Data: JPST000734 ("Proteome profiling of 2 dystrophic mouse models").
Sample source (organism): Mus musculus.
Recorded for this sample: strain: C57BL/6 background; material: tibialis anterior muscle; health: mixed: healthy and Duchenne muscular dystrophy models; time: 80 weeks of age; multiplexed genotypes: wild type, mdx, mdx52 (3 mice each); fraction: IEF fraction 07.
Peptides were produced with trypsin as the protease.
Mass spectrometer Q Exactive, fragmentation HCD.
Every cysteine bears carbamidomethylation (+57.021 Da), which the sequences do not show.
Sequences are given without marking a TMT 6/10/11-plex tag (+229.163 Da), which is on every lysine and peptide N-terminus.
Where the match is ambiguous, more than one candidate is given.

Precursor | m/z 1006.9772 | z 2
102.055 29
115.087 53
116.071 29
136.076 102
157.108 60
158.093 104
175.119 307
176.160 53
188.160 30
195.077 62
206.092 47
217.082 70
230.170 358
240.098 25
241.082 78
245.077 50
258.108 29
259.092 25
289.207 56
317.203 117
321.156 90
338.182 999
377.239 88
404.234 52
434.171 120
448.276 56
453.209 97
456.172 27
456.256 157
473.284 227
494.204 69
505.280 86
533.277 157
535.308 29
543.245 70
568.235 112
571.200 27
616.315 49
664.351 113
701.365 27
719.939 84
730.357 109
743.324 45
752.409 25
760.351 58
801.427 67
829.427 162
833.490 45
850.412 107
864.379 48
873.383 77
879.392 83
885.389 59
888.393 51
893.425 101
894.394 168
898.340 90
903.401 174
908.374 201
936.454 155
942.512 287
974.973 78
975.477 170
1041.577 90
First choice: SSEM[+15.9949]NVLVPQDDDYR (99%)
Modified residues: oxidation on M4
Precursor error: +1.9 ppm
Share of listed intensity explained: 59%
Bonds covered: 9 of 14
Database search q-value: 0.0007
Ions assigned:
  175.12 y1
  338.18 y2
  453.21 y3
  568.24 y4
  908.37 y7
  317.20 b1
  404.23 b2
  533.28 b3
  893.43 b6
  157.11 y1-H2O
  158.09 y1-NH3
  321.16 y2-NH3
  616.32 b4-CH4SO
  730.36 b5-CH4SO
  829.43 b6-CH4SO
  942.51 b7-CH4SO
  1041.58 b8-CH4SO
  289.21 a1
  505.28 a3
  974.97 parent-CH4SO++
  456.17 PQDD internal
  571.20 PQDDD internal
  102.06 E immonium
  136.08 Y immonium
  230.17 tag ion
  975.48 parent-CH4SO++ M+1